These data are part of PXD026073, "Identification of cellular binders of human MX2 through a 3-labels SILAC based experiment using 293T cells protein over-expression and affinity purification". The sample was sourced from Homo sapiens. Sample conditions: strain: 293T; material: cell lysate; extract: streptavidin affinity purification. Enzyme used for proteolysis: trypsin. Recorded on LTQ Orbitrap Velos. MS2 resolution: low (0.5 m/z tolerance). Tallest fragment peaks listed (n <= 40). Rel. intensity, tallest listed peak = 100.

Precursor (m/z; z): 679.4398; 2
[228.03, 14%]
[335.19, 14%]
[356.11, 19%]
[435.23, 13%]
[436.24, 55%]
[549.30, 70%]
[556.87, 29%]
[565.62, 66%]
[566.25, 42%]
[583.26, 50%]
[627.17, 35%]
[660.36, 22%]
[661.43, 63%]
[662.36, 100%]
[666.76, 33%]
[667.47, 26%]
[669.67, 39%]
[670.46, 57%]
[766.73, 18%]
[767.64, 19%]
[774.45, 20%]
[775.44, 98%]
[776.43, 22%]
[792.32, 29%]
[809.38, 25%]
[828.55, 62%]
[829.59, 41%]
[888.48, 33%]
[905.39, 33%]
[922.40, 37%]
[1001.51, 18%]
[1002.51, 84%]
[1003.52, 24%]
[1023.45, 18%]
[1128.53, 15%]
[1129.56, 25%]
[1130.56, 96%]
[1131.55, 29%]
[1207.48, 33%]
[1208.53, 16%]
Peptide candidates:
  NLQNLLILTAIK[Label:2H(4)]	0.99
Elemental formula: C62H108[2H]4N16O17
Theoretical neutral mass: 1356.8642 Da
Residues whose order the peaks leave open: N1-L2, A10-I11
Labelled peaks: {"335.19": "y(3)", "436.24": "y(4)", "549.30": "y(5)", "662.36": "y(6)", "775.44": "y(7)", "888.48": "y(8)", "1002.51": "y(9)", "1130.56": "y(10)", "565.62": "y(10)++", "228.03": "b(2)", "356.11": "b(3)", "583.26": "b(5)", "809.38": "b(7)", "922.40": "b(8)", "1023.45": "b(9)", "1207.48": "b(11)", "556.87": "y(10)-H2O++", "792.32": "b(7)-NH3", "670.46": "precursor-H2O++", "776.43": "y(7) iso1", "1003.52": "y(9) iso1", "1131.55": "y(10) iso1", "1208.53": "b(11) iso1"}